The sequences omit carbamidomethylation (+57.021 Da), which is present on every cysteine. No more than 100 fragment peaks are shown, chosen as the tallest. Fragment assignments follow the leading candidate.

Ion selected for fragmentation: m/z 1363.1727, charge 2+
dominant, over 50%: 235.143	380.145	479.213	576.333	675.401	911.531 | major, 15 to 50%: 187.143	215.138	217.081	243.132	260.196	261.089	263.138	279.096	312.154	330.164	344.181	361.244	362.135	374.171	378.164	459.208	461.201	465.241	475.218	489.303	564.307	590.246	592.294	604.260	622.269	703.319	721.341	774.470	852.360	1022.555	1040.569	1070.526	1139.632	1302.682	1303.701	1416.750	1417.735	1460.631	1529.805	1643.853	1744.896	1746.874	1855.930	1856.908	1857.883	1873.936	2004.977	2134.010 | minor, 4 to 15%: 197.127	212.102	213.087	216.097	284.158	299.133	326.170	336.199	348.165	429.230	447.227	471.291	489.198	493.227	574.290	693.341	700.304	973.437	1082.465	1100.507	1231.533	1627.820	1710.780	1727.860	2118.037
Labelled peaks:
internal-TL-CO: 187.143
internal-TL-H2O: 197.127
internal-TL: 215.138
internal-TN: 216.097
internal-DT: 217.081
a(2): 235.143
internal-LE: 243.132
y(2): 260.196
internal-EM: 261.089
b(2): 263.138
internal-YD: 279.096
internal-DTL-H2O: 312.154
internal-TLE-H2O: 326.170
internal-DTL: 330.164
internal-HVV: 336.199
internal-TLE: 344.181
y(3): 361.244
internal-MET: 362.135
internal-LEM: 374.171
b(3): 378.164
internal-YDT: 380.145
internal-DTLE: 459.208
b(4)-H2O: 461.201
internal-VEHV: 465.241
y(4)-H2O: 471.291
internal-TLEM: 475.218
b(4): 479.213
y(4): 489.303
internal-YDTL: 493.227
b(5)-H2O: 574.290
y(5): 576.333
b(5): 592.294
y(6): 675.401
a(6): 693.341
b(6)-H2O: 703.319
b(6): 721.341
y(7): 774.470
y(8): 911.531
y(9)-H2O: 1022.555
y(9): 1040.569
b(9): 1082.465
y(10): 1139.632
y(11): 1302.682
y(12): 1416.750
y(13): 1529.805
y(14): 1643.853
y(15): 1744.896
y(16)-H2O: 1855.930
y(16)-NH3: 1856.908
y(16): 1873.936
y(17): 2004.977
y(18): 2134.010
Peptide candidates:
1. VYDTLEMETNLNYVEHVVSQTLK - 0.99
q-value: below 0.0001; Organism: Nitrospira moscoviensis; Precursor neutral mass: 2724.331 Da; Order taken from the database: V1-Y2, L22-K23

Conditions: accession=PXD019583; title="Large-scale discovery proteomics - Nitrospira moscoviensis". The material is from Nitrospira moscoviensis. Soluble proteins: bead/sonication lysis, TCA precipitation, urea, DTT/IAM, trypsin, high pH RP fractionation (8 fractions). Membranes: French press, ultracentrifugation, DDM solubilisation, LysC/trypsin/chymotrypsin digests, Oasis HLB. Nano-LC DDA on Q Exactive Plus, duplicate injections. Recorded for this sample: run type: fraction series; strain: M-1; genome: NZ_CP011801.1; material: cells; medium: NOB mineral salts medium with nitrite; setting: membrane bioreactor, steady state; extract: soluble protein fraction, high pH reversed-phase fractionated; fraction: high pH fraction 6. Proteolytic enzyme: trypsin.